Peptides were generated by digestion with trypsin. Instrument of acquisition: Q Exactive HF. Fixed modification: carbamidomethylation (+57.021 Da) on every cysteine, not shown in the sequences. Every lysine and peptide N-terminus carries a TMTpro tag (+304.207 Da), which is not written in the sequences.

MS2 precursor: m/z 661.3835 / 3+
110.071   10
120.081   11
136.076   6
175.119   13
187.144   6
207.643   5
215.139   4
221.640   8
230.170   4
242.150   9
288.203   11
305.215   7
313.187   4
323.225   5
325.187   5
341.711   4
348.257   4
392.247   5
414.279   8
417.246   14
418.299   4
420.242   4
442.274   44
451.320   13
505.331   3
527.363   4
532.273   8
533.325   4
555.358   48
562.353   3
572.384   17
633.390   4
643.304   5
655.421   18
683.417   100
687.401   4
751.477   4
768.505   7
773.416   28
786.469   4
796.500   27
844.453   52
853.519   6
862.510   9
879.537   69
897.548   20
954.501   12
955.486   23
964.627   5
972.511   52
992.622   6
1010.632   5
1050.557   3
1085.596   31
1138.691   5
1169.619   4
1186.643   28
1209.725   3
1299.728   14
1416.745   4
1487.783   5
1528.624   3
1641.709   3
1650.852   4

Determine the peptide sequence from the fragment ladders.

The neutral mass calculated from the precursor m/z 661.3835 and charge 3+ is 1981.129 Da.

y series from the C-terminal end, starting value H2O + H+ (19.018):
y1 175.119: +156.101 = R
y2 288.203: +113.084 = L/I
y3 417.246: +129.043 = E
y4 532.273: +115.027 = D
y6 773.416: +241.143 = a gap that may be L/I + Q (this step gives no order)
y7 844.453: +71.037 = A
y8 972.511: +128.058 = Q
y9 1085.596: +113.085 = L/I
y10 1186.643: +101.047 = T
y11 1299.728: +113.085 = L/I
The gap from the last y ion to the whole peptide (MH+) is 682.41, which corresponds to an open gap

b series | from N-terminus | start H+ (1.007):
b1 442.274: +441.267 = H with the terminal +304.21
b2 555.358: +113.084 = L/I
b3 683.417: +128.059 = Q
b4 796.500: +113.083 = L/I
b5 897.548: +101.048 = T
b6 1010.632: +113.084 = L/I
b7 1138.691: +128.059 = Q
b8 1209.725: +71.034 = A

Sequence with mass gaps: HLQLTLQA[gap 241.143]DELR. L stands for leucine or isoleucine, which have the same mass.

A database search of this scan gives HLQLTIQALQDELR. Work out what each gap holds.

The gap of 241.143 is LQ, calculated 241.143.
Its calculated mass is 1981.128 Da, and the precursor gives 1981.129.

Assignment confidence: confident
Interpreted peaks: 175.12 is y1, 288.20 is y2, 417.25 is y3, 532.27 is y4, 773.42 is y6, 844.45 is y7, 972.51 is y8, 1085.60 is y9, 1186.64 is y10, 1299.73 is y11, 442.27 is b1, 221.64 is b1(2+), 555.36 is b2, 683.42 is b3, 796.50 is b4, 897.55 is b5, 1010.63 is b6, 1138.69 is b7, 1209.73 is b8, 643.30 is y5-NH3, 954.50 is y8-H2O, 955.49 is y8-NH3, 1169.62 is y10-NH3, 879.54 is b5-H2O, 992.62 is b6-H2O, 414.28 is a1, 527.36 is a2, 655.42 is a3, 768.51 is a4, 187.14 is internal LT-CO, 215.14 is internal LT, 242.15 is internal LQ, 313.19 is internal IQA, 110.07 is immonium H, 305.22 is cleaved tag